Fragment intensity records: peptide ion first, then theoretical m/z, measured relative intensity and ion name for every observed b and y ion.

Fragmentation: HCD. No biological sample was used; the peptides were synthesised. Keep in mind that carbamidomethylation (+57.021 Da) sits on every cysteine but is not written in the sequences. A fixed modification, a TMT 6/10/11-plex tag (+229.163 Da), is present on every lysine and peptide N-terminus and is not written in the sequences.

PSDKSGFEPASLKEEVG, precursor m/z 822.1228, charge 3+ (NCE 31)
{414.26, 3}(b2) {443.77, 6}(b4 2+) {487.29, 6}(b5 2+) {515.80, 6}(b6 2+) {529.28, 33}(b3)
{579.83, 12}(y9 2+) {589.33, 18}(b7 2+) {653.86, 100}(b8 2+) {702.38, 11}(b9 2+) {737.90, 15}(b10 2+)
{781.42, 9}(b11 2+) {790.45, 13}(y5) {837.96, 6}(b12 2+) {903.53, 4}(y6) {968.54, 24}(y14 2+)
{990.57, 9}(y7) {1061.60, 3}(y8) {1069.57, 2}(y16 2+) {1145.63, 7}(b15 2+) {1158.66, 31}(y9)
{1177.66, 2}(b7) {1287.70, 3}(y10) {1306.70, 8}(b8) {1491.79, 1}(y12) {1578.82, 1}(y13)

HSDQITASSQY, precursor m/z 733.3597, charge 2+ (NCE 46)
{182.08, 9}(y1) {310.14, 1}(y2) {367.23, 23}(b1) {405.72, 2}(b5 2+) {454.26, 10}(b2)
{456.24, 1}(b6 2+) {569.29, 100}(b3) {697.35, 72}(b4) {810.43, 10}(b5) {911.48, 4}(b6)
{982.52, 1}(b7)

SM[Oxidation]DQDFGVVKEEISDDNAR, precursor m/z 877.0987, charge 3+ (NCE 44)
{175.12, 65}(y1) {246.16, 14}(y2) {317.20, 35}(b1) {360.20, 100}(y3) {464.24, 2}(b2)
{475.23, 60}(y4) {579.26, 5}(b3) {590.25, 9}(y5) {677.28, 13}(y6) {707.32, 1}(b4)
{752.89, 3}(y11 2+) {790.37, 18}(y7) {802.43, 2}(y12 2+) {822.35, 7}(b5) {830.94, 2}(y13 2+)
{904.47, 5}(y14 2+) {919.41, 13}(y8) {969.42, 1}(b6) {1026.44, 4}(b7) {1048.45, 11}(y9)
{1405.71, 4}(y10) {1504.78, 4}(y11) {1660.87, 2}(y13)

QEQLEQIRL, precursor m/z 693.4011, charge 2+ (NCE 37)
{288.20, 18}(y2) {358.23, 62}(b1) {401.29, 7}(y3) {487.27, 49}(b2) {529.35, 42}(y4)
{615.33, 76}(b3) {627.85, 61}(b8 2+) {658.39, 22}(y5) {728.41, 64}(b4) {771.47, 14}(y6)
{857.46, 100}(b5) {899.53, 45}(y7) {985.52, 87}(b6) {1028.57, 49}(y8) {1098.60, 19}(b7)

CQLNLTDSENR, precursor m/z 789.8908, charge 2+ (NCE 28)
{175.12, 14}(y1) {289.16, 29}(y2) {390.20, 14}(b1) {505.24, 100}(y4) {518.26, 14}(b2)
{745.39, 14}(b4) {1074.55, 43}(b7)

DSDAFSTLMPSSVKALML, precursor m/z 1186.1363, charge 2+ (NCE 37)
{345.20, 32}(b1) {432.23, 14}(b2) {547.26, 100}(b3) {618.29, 34}(b4) {765.36, 25}(b5)
{804.52, 24}(y5) {852.39, 26}(b6) {953.44, 32}(b7) {963.01, 47}(b14 2+) {998.53, 30}(b15 2+)
{1055.07, 17}(b16 2+) {1066.53, 47}(b8) {1120.59, 10}(b17 2+) {1174.71, 58}(y9) {1197.57, 34}(b9)
{1305.75, 12}(y10)